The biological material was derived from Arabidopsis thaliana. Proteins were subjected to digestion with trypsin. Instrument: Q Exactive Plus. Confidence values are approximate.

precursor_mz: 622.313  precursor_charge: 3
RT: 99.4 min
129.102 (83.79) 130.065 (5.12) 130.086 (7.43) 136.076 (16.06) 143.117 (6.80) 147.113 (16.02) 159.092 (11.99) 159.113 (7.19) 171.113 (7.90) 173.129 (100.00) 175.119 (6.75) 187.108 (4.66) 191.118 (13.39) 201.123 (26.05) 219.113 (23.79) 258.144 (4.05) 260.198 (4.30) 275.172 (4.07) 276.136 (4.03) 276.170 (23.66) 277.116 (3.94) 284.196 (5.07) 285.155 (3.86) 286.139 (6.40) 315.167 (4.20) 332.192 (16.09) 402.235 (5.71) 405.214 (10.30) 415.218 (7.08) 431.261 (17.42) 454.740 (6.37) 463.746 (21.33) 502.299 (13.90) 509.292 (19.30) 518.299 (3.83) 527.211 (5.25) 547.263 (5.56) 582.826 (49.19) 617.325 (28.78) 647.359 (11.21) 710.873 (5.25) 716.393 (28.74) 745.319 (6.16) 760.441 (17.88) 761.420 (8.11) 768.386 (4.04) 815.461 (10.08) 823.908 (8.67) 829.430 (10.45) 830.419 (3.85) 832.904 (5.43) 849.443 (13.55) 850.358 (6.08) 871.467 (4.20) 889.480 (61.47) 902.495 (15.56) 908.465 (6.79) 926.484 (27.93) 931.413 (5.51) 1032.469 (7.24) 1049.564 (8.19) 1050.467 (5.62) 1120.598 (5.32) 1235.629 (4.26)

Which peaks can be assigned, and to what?
129.10 -> y1-H2O; 130.09 -> y1-NH3; 147.11 -> y1; 173.13 -> a2; 201.12 -> b2; 258.14 -> y2-NH3; 275.17 -> y2; 285.16 -> internal-VGQ; 286.14 -> internal-VDA; 315.17 -> y3-NH3; 332.19 -> y3; 405.21 -> internal-AFSV; 431.26 -> y4; 502.30 -> y5; 617.33 -> y6; 710.87 -> y14++; 716.39 -> y7; 768.39 -> y15++; 815.46 -> y8; 823.91 -> y16-H2O++; 832.90 -> y16++; 902.50 -> y9; 1032.47 -> b10-H2O; 1049.56 -> y10; 1050.47 -> b10; 1120.60 -> y11; 1235.63 -> y12

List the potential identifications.
SIEN[Deamidated]GKDAFSVVDAVGQK
Confidence: 99%
Alternatives: none close

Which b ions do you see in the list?
b2 and b10.

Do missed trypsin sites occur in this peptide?
1, C-terminal to K6.

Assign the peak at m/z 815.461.
The peak at m/z 815.461 is y8: the last 8 residues (VVDAVGQK), charge 1+.

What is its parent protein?
Golgin candidate 6 (GC6, B0F9L4), residues 584 to 601; the same sequence is also encoded elsewhere (other genes: 2).